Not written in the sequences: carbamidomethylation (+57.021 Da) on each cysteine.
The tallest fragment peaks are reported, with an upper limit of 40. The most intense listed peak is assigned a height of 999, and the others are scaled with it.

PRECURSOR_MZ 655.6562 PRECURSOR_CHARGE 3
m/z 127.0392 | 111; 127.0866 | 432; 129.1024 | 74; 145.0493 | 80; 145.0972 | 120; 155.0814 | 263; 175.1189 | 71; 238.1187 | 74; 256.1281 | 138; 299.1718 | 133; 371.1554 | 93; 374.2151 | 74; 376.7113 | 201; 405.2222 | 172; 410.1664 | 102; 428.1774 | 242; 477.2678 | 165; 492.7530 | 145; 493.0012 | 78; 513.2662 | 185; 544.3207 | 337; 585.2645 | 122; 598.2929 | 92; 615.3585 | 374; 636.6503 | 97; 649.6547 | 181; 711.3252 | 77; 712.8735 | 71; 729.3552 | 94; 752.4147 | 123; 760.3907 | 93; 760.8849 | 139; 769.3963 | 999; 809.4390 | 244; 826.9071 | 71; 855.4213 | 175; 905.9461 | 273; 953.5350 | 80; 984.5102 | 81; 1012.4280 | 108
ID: no reliable match
Precursor neutral mass: 1963.947 Da

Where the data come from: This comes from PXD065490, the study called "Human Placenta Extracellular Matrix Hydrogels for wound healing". Species: Homo sapiens. The sample: material: decellularized placental extracellular matrix. The digestion used trypsin. The peptides were measured on Orbitrap Exploris 480.